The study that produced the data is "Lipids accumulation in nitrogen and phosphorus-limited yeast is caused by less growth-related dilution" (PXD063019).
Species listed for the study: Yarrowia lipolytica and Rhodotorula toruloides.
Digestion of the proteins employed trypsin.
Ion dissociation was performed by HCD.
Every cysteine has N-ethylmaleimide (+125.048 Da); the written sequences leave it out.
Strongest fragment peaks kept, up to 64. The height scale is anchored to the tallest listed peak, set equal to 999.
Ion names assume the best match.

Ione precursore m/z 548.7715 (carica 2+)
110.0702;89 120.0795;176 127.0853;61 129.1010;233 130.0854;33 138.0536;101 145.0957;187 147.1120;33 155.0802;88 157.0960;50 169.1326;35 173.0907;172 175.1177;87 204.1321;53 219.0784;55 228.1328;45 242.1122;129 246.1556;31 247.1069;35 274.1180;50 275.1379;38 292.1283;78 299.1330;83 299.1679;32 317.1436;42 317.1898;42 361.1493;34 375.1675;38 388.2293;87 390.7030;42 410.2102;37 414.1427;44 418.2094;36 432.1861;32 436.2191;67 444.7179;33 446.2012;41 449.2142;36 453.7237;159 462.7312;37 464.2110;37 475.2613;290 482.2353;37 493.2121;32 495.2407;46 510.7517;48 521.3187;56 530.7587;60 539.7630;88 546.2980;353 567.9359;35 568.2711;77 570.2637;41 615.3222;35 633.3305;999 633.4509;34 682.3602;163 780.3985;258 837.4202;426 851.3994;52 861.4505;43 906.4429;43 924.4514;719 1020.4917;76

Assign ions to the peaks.
  120.0795 F immonium
  145.0957 a2
  155.0802 b2-H2O
  173.0907 b2
  175.1177 y1
  242.1122 b3-H2O
  246.1556 y2
  274.1180 int. SGF-H2O
  292.1283 int. SGF
  299.1330 b4-H2O
  317.1436 b4
  317.1898 y3
  388.2293 y4
  390.7030 y8^2
  410.2102 y9-H2O^2
  436.2191 a5
  446.2012 b5-H2O
  453.7237 y10-H2O^2
  462.7312 y10^2
  464.2110 b5
  475.2613 y5
  539.7630 precursor-H2O^2
  546.2980 y6
  615.3222 y7-H2O
  633.3305 y7
  780.3985 y8
  837.4202 y9
  906.4429 y10-H2O
  924.4514 y10

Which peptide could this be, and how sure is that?
ATSGFSASAAAR
Reliability: secure